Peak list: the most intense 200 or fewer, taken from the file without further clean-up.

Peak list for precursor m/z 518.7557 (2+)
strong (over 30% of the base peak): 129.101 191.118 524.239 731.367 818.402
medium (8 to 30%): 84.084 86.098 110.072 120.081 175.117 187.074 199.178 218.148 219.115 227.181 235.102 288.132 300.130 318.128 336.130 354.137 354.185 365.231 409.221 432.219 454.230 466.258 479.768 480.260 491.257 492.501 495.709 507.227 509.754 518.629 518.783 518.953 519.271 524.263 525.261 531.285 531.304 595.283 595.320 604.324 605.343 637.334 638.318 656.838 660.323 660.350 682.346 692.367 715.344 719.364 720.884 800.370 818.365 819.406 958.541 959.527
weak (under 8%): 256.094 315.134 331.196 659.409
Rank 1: AFSAEVQER
Assignment confidence: very strong, 99%
Modified residues: none
Elemental formula: C44H69N13O16
Calculated mass: 1035.4985 Da
Explained intensity: 32%
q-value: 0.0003
Order not fixed by the main ion series: A1-F2, Q7-E8
Peak identities: {"175.117": "y1", "432.219": "y3", "531.285": "y4", "660.323": "y5", "731.367": "y6", "818.402": "y7", "219.115": "b2", "288.132": "b3-H2O", "715.344": "b7-H2O", "191.118": "a2", "509.754": "prec-H2O++", "120.081": "Imm-F", "819.406": "y7 isotope"}

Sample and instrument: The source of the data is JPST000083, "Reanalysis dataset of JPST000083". Organism(s): Homo sapiens. The sample: strain: 414C2 induced pluripotent stem cell line; material: cells. Digestion was done with trypsin. Data acquired on TripleTOF 5600.